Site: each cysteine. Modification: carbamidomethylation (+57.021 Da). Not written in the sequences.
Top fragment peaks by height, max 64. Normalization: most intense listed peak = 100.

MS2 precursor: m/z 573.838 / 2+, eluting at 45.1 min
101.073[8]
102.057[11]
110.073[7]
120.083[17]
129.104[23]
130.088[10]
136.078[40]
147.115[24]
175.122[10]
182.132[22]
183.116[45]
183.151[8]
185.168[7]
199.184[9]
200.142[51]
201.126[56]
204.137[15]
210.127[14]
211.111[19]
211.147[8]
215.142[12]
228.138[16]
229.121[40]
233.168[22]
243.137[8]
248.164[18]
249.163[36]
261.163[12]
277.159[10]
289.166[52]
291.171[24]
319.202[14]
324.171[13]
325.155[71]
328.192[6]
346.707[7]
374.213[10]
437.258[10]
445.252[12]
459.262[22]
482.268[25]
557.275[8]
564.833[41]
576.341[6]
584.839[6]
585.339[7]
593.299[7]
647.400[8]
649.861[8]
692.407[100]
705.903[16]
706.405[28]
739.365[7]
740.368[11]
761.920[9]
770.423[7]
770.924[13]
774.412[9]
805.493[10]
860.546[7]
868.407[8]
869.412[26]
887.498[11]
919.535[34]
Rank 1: QVNLPIYATK, 99%
Modified residues: none; Explained intensity: 52%; Bond coverage: 7 of 9; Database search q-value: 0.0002; Protein: Ribonuclease J (rnjA, A0A1D2KE14); Residues: 89-98
Peak identities:
692.41	y6
325.16	b3-NH3
200.14	a2
564.83	p-H2O++
136.08	immonium Y
249.16	int. IY-CO
919.54	y8
482.27	y4
147.12	y1
129.10	y1-H2O
211.11	b2-NH3
248.16	y2
228.14	b2
319.20	y3
210.13	b2-H2O
324.17	b3-H2O
445.25	int. PIYA
130.09	y1-NH3
437.26	b4-H2O
277.16	int. IY
805.49	y7
374.21	int. PIY
101.07	a1
183.15	int. LP-CO
211.15	int. LP
647.40	b6-H2O
346.71	y6++

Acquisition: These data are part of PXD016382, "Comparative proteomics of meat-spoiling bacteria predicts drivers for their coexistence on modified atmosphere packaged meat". Sample details: material: bacterial cells; medium: meat simulation medium; time: exponential growth phase. For digestion, trypsin was used. For these measurements the instrument was Q Exactive HF-X and fragmentation was done by HCD.